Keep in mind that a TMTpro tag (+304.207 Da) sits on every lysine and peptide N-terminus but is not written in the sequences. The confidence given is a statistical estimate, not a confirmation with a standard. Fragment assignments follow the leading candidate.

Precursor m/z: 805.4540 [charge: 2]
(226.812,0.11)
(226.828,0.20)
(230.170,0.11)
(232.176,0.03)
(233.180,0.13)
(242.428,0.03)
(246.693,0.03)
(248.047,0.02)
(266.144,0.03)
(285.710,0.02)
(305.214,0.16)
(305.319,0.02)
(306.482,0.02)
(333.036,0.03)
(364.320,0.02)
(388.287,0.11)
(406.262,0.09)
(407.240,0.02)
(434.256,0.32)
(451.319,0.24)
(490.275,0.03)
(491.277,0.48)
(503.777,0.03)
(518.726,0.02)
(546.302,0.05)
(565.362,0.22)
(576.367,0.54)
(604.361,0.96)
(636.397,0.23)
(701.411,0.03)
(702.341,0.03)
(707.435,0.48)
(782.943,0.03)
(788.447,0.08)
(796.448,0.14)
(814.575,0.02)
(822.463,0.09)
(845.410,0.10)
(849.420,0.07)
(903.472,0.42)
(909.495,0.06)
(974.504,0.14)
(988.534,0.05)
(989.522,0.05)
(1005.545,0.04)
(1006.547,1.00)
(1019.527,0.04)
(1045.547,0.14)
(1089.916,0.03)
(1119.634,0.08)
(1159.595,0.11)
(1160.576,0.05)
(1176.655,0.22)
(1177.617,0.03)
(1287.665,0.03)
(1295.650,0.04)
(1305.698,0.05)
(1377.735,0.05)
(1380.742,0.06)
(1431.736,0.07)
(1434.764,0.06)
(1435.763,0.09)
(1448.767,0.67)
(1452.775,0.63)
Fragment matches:
451.319	y1
565.362	y2
636.397	y3
707.435	y4
822.463	y5
909.495	y6
1006.547	y7
503.777	y7++
1119.634	y8
1176.655	y9
434.256	b1
491.277	b2
604.361	b3
701.411	b4
788.447	b5
903.472	b6
974.504	b7
1045.547	b8
1159.595	b9
988.534	y7-H2O
989.522	y7-NH3
406.262	a1
576.367	a3
796.448	precursor-H2O++
305.214	tag ion
Top candidate: EGLPSDAANK
P(correct): 0.99
Mods: only the fixed ones
Mass error: -2.1 ppm
Bonds covered: 9 of 9
Protein: Chaperone protein HtpG (htpG, P61184)
Neutral mass: 1608.893 Da
Stretches of unproven order: none

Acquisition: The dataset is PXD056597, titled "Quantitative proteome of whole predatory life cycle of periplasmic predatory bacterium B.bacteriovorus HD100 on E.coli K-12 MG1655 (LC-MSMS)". Taxonomy: Bdellovibrio bacteriovorus HD100. The sample: strain: HD100 and K-12 MG1655; material: cell pellet; genotype: wild type; medium: Ca/HEPES buffer. The peptides result from digestion with trypsin. MS/MS acquired on Orbitrap Fusion Lumos.